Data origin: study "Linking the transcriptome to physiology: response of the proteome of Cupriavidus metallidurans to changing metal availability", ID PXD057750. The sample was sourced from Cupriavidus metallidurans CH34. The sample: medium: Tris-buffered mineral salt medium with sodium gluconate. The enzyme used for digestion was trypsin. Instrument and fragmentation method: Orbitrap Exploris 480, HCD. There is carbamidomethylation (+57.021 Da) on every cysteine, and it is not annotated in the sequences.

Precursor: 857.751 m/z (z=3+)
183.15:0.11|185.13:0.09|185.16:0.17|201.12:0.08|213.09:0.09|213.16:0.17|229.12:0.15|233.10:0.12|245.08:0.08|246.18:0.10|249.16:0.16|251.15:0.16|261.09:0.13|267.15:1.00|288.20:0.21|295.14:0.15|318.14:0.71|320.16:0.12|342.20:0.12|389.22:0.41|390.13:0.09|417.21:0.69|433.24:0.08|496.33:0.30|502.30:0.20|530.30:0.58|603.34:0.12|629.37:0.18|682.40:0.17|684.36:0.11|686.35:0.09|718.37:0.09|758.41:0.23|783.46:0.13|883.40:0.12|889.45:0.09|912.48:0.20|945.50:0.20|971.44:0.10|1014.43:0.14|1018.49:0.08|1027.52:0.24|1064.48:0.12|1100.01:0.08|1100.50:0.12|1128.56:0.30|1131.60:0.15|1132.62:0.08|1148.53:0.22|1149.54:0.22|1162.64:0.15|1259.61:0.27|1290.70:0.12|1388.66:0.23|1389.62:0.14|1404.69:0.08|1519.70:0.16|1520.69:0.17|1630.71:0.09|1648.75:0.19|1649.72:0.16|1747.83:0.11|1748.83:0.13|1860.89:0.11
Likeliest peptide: FFPGYVLVEMEMTDETWHLVK (0.99)
Modified residues: none; Formula: C121H175N25O33S2; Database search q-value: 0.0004; Protein: Transcription termination/antitermination protein NusG (nusG, Q1LI15); Position in protein: 76-96; Organism: Cupriavidus metallidurans; Order taken from the database: P3-V6, H18-L19, V20-K21
Peak labels: 246.18 is y2, 496.33 is y4, 682.40 is y5, 783.46 is y6, 912.48 is y7, 1027.52 is y8, 1128.56 is y9, 1259.61 is y10, 1388.66 is y11, 1519.70 is y12, 1648.75 is y13, 1747.83 is y14, 1860.89 is y15, 295.14 is b2, 1630.71 is y13-18, 267.15 is a2, 318.14 is int(PGY), 320.16 is int(GYV), 342.20 is int(LVE), 390.13 is int(EME), 417.21 is int(PGYV), 433.24 is int(GYVL), 530.30 is int(PGYVL), 629.37 is int(PGYVLV), 1520.69 is y12 iso1, 1748.83 is y14 iso1
Probably co-isolated: ALDELAALAAQVSNASVNIDLSDLR (3+, m/z 857.11): 185.13 is b2, 288.20 is y2, 684.36 is b7, 718.37 is y6, 945.50 is y8, 1131.60 is y10